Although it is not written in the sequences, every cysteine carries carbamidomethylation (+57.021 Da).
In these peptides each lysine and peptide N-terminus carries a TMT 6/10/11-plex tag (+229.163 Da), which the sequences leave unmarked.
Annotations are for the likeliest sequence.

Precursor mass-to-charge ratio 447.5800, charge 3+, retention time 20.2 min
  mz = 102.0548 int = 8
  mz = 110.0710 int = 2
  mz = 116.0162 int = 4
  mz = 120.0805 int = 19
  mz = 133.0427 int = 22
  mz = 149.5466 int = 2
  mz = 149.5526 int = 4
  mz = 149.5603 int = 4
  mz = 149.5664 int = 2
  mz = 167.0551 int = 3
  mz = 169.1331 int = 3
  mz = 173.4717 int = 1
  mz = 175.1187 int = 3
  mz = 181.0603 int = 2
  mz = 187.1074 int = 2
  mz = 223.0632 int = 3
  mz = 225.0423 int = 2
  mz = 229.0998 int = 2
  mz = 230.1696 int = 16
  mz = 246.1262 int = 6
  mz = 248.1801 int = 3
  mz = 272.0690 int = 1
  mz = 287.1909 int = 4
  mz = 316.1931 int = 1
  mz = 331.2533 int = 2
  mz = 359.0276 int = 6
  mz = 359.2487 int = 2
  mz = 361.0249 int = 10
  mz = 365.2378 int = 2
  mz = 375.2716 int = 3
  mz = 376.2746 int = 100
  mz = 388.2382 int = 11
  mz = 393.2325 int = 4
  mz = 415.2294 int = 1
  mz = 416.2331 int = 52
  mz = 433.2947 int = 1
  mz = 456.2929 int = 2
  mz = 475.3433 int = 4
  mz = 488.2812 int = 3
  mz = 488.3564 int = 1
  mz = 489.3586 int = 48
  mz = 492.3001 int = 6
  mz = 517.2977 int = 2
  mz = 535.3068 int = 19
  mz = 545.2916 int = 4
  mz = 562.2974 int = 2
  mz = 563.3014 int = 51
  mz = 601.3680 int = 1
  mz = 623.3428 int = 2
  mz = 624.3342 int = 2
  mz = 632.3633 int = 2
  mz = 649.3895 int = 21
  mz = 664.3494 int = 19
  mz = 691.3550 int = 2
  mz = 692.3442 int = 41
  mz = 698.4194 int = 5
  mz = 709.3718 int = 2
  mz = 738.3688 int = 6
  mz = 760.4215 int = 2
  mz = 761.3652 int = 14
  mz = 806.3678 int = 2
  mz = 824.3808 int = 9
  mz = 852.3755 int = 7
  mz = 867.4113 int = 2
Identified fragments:
376.2746,y1 +K
489.3586,y2 +L
649.3895,y3 +C
287.1909,b1 +G
416.2331,b2 +E
563.3014,b3 +F
692.3442,b4 +E
852.3755,b5 +C
359.2487,y1-NH3
632.3633,y3-NH3
760.4215,y4-H2O
545.2916,b3-H2O
388.2382,a2
535.3068,a3
664.3494,a4
824.3808,a5
102.0548,imm. E
120.0805,imm. F
133.0427,imm. C(cam)
230.1696,cleaved tag
Peptide candidates:
1. GEFECLK: 0.99
Modified residues: only the fixed ones | Molecular formula: C54[13C]8H99N11[15N]2O17S | Calculated monoisotopic mass: 1339.7212 Da | Backbone bonds with an ion: 6 of 6 | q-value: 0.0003 | From protein: NADH-ubiquinone oxidoreductase (CTHT_0010950, G0S0R3) | Position in protein: 65-71

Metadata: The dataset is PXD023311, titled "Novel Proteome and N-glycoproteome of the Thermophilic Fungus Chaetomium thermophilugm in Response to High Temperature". The sample is from Thermochaetoides thermophila. The sample: strain: CGMCC 3.17990; material: mycelium; medium: CCM medium; time: 3 days growth; temperature: 30, 50 and 55 °C mixed in one TMT set; fraction: 13. Digestion enzyme: trypsin. The fragmentation method was HCD, and the measurements were made on Q Exactive Plus.